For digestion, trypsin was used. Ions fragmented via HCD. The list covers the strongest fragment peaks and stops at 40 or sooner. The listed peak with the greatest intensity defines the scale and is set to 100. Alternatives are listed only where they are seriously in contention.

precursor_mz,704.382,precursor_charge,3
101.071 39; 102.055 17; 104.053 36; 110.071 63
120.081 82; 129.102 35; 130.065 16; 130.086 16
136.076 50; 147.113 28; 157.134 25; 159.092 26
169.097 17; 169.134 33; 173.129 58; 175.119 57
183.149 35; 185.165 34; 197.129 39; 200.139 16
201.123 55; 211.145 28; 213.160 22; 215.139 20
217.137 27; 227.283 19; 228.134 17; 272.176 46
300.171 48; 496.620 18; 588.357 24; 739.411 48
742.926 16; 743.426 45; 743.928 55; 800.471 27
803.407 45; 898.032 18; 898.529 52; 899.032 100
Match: WLIPLLNTTQQPALAEM[+15.9949]R, probability 60%
Identified fragments:
101.071 39 (Imm-Q); 102.055 17 (Imm-E); 104.053 36 (Imm-M); 110.071 63 (?)
120.081 82 (?); 129.102 35 (?); 130.065 16 (?); 130.086 16 (?)
136.076 50 (?); 147.113 28 (?); 157.134 25 (?); 159.092 26 (Imm-W)
169.097 17 (?); 169.134 33 (?); 173.129 58 (?); 175.119 57 (y1)
183.149 35 (?); 185.165 34 (?); 197.129 39 (?); 200.139 16 (?)
201.123 55 (?); 211.145 28 (?); 213.160 22 (?); 215.139 20 (?)
217.137 27 (?); 227.283 19 (?); 228.134 17 (?); 272.176 46 (a2)
300.171 48 (b2); 496.620 18 (?); 588.357 24 (?); 739.411 48 (y7-CH4SO)
742.926 16 (?); 743.426 45 (?); 743.928 55 (?); 800.471 27 (?)
803.407 45 (y7); 898.032 18 (?); 898.529 52 (?); 899.032 100 (?)